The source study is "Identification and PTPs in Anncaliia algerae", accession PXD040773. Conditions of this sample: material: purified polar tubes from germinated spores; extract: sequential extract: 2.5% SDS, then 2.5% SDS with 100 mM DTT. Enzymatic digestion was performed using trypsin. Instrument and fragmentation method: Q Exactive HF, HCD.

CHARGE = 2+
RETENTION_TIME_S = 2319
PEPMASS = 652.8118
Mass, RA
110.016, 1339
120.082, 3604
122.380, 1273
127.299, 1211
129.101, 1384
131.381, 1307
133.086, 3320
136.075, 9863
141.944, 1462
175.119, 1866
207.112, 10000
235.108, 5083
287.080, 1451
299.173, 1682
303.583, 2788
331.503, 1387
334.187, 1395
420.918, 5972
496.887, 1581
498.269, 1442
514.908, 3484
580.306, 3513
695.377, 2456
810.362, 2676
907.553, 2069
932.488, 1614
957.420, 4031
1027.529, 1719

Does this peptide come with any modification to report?
No.

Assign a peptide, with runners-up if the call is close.
SFLFDDYLER, probability 99%

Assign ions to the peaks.
207.112 [a2], 136.075 [imm. Y], 235.108 [b2], 957.420 [y7], 120.082 [imm. F], 580.306 [y4], 810.362 [y6], 175.119 [y1]

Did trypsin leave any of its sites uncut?
None present.

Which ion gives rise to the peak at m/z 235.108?
m/z 235.108 represents b2, namely the first 2 residues (SF), charge 1+.

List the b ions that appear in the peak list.
b2.

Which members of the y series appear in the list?
y1, y4, y6 and y7.